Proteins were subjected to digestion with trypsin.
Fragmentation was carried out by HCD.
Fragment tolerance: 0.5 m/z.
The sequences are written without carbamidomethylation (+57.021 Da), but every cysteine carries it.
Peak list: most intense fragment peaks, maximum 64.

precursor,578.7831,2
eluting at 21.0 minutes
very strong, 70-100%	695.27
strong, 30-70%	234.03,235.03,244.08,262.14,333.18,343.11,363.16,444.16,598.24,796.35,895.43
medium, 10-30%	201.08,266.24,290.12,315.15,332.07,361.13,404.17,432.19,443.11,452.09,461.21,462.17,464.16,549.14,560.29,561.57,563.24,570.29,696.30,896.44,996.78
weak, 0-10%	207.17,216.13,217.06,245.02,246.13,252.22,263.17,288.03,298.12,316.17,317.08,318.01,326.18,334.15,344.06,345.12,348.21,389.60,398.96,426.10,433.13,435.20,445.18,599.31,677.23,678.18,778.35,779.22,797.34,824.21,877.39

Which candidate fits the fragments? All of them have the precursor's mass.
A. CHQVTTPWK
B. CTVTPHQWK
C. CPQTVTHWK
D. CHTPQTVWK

B; CTVTPHQWK. b and y ions matched to peaks: 8 for A, 13 for B, 3 for C and 7 for D.

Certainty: secure, 99%
Peak labels: 461.21 is y3; 598.24 is y4; 695.27 is y5; 348.21 is y5^2; 796.35 is y6; 895.43 is y7; 262.14 is b2; 361.13 is b3; 696.30 is b6; 824.21 is b7; 315.15 is y2-H2O; 778.35 is y6-H2O; 877.39 is y7-H2O; 244.08 is b2-H2O; 343.11 is b3-H2O; 234.03 is a2; 333.18 is y2 or a3; 444.16 is b4-H2O or y3-NH3; 599.31 is y4 13C; 797.34 is y6 13C; 896.44 is y7 13C